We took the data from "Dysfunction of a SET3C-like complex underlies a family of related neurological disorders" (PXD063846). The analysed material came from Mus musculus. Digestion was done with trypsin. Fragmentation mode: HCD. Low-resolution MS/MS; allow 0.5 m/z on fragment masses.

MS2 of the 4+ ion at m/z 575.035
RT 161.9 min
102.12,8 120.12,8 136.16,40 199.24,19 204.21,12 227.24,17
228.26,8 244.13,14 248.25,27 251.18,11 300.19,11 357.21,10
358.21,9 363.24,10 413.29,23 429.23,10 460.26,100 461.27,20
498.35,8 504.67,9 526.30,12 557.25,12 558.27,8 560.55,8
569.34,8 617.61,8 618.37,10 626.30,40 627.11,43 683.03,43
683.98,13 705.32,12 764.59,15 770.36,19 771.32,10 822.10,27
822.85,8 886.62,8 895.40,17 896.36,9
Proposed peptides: {"ILADLEDYLNELW[+3.9949]EDKEGK": "90%"}
Calculated monoisotopic mass: 2296.1111 Da
Intensity explained: 51%
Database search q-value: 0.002
Ions assigned: [(136.16, "immonium Y"), (199.24, "a2"), (204.21, "y2"), (227.24, "b2"), (413.29, "b4"), (461.27, "y4"), (498.35, "a5"), (526.30, "b5"), (569.34, "y9++"), (626.30, "y10++"), (683.03, "y11++"), (705.32, "y6"), (764.59, "y12++"), (770.36, "b7"), (771.32, "b7 13C"), (822.10, "y13++"), (886.62, "y14++"), (895.40, "y7"), (896.36, "y7 13C")]